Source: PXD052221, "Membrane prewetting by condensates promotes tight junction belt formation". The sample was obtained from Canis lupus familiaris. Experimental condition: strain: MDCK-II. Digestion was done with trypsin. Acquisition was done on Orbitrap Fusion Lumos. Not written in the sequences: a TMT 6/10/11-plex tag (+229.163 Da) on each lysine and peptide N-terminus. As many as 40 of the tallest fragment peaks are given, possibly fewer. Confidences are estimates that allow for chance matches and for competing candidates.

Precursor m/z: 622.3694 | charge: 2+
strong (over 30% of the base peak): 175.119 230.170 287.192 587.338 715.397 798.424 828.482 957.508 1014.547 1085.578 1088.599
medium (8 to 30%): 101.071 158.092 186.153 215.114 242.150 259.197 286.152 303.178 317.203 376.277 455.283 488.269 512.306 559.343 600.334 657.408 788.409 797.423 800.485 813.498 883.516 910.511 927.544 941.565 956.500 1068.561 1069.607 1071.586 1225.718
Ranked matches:
#1 SNGVQLLQR (confident, 99%)
Chemical formula: C50[13C]4H95N16[15N]O16
Error: -0.4 ppm
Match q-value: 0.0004
Protein's organism: Canis lupus
Observed mass: 1242.724 Da
Order taken from the database: none
Peak identities: 715.397 = b5; 230.170 = intact tag; 828.482 = b6; 175.119 = y1; 587.338 = b4; 488.269 = b3; 941.565 = b7; 813.498 = y7; 927.544 = y8; 158.092 = y1-NH3; 559.343 = a4; 286.152 = y2-NH3; 317.203 = b1; 910.511 = y8-NH3; 657.408 = y5; 800.485 = a6; 242.150 = int(QL); 303.178 = y2; 101.071 = Imm-Q